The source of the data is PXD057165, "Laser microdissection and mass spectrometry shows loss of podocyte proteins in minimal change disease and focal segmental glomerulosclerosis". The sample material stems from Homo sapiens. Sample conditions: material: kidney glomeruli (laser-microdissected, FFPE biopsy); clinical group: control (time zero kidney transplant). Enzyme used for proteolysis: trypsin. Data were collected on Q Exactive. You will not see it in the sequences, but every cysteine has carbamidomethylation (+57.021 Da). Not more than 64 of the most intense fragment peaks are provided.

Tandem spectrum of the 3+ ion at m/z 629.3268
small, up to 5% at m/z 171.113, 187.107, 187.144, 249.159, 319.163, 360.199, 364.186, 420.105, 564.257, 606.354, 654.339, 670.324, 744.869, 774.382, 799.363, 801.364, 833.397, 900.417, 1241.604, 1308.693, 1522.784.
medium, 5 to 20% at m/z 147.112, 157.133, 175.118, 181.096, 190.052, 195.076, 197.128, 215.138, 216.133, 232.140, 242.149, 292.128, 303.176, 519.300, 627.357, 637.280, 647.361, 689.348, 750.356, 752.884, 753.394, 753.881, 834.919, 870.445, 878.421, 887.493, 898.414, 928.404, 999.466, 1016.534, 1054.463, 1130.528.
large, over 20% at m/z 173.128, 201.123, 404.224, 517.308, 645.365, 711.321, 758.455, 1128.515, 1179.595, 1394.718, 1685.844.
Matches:
#1 SLYQSKYEELQITAGR, confident, 99%
PTMs: none
Chemical formula: C83H132N22O28
Calculated mass: 1884.9581 Da
Share of listed intensity explained: 74%
Cleavages seen: 13 of 15
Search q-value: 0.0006
Organism: Homo sapiens
Fragment ions:
| m/z | ion |
|---|---|
| 173.128 | a2 |
| 175.118 | y1 |
| 187.144 | internal IT-CO |
| 197.128 | internal IT-H2O |
| 201.123 | b2 |
| 215.138 | internal IT |
| 216.133 | internal SK |
| 232.140 | y2 |
| 242.149 | internal LQ |
| 292.128 | internal YQ |
| 303.176 | y3 |
| 364.186 | b3 |
| 404.224 | y4 |
| 517.308 | y5 |
| 627.357 | y6-H2O |
| 645.365 | y6 |
| 689.348 | y12-NH3(2+) |
| 752.884 | y13-H2O(2+) |
| 758.455 | y7 |
| 834.919 | y14-NH3(2+) |
| 887.493 | y8 |
| 999.466 | b8 |
| 1016.534 | y9 |
| 1128.515 | b9 |
| 1179.595 | y10 |
| 1241.604 | b10 |
| 1394.718 | y12 |
| 1522.784 | y13 |
| 1685.844 | y14 |